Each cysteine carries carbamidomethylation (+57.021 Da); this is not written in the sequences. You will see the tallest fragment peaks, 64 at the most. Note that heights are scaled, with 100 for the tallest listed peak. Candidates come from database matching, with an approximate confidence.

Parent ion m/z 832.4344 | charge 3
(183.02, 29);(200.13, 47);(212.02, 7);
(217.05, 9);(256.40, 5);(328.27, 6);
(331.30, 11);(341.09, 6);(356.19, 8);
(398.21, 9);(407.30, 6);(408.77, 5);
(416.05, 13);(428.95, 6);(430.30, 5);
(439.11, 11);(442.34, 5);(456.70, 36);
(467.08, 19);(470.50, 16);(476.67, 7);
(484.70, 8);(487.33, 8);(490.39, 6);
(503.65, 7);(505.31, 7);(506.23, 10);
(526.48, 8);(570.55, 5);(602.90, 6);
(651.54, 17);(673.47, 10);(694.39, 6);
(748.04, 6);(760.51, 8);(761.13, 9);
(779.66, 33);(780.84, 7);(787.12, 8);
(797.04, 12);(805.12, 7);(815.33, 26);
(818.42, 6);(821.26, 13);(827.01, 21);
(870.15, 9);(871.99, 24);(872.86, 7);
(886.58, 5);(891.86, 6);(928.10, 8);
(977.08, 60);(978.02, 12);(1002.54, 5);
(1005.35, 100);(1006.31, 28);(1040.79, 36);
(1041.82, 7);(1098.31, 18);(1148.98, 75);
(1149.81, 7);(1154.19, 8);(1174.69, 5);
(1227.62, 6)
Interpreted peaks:
y(2) 331.30
y(11) 1174.69
y(16)++ 779.66
y(17)++ 815.33
y(19)++ 928.10
y(20)+++ 651.54
y(21)++ 1005.35
y(22)++ 1040.79
y(23)++ 1098.31
y(24)++ 1148.98
b(2) 200.13
b(4) 416.05
b(5) 487.33
y(12)-H2O 1227.62
b(2)-NH3 183.02
b(4)-H2O 398.21
Candidates:
1. AQTDAGPILAGLAAAIGAAETDADRR (0.90)
Modified residues: none
Calculated monoisotopic mass: 2494.2776 Da
Measured neutral mass: 2494.281 Da
Order taken from the database: A1-Q2, G11-A15, I16-D24

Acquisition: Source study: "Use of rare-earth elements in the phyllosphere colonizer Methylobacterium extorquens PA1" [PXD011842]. Material from Methylorubrum extorquens PA1 was analysed. For digestion, trypsin was used. Recorded with HCD fragmentation (instrument: Orbitrap Fusion). Low-resolution MS/MS; allow 0.5 m/z on fragment masses.